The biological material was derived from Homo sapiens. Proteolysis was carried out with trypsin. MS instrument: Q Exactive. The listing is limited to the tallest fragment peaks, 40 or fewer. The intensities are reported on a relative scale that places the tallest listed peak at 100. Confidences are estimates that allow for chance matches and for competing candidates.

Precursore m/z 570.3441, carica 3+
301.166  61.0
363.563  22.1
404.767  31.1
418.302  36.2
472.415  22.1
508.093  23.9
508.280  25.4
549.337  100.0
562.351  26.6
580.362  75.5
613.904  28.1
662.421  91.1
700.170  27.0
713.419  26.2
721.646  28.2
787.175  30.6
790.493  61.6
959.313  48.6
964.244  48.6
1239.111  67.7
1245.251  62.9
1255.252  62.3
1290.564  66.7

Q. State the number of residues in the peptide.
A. Its length is 9 residues.

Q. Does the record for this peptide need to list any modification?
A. Yes (a TMTpro tag on the N-terminus and a TMTpro tag on K9).

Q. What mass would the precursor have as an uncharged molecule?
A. 1708.010 Da; that is (m/z − 1.00728) times 3.

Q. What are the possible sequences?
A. [TMTpro]-LMLQEPLEK[TMTpro] [0.99]

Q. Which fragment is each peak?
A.
y2 +EK[TMTpro]: 580.36
b1 +[TMTpro]-L: 418.30
b2 +M: 549.34
b3 +L: 662.42
b4 +Q: 790.49
y2-H2O: 562.35

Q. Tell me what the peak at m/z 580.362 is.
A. At m/z 580.362 the ion is y2, which denotes the last 2 residues (EK), charge 1+.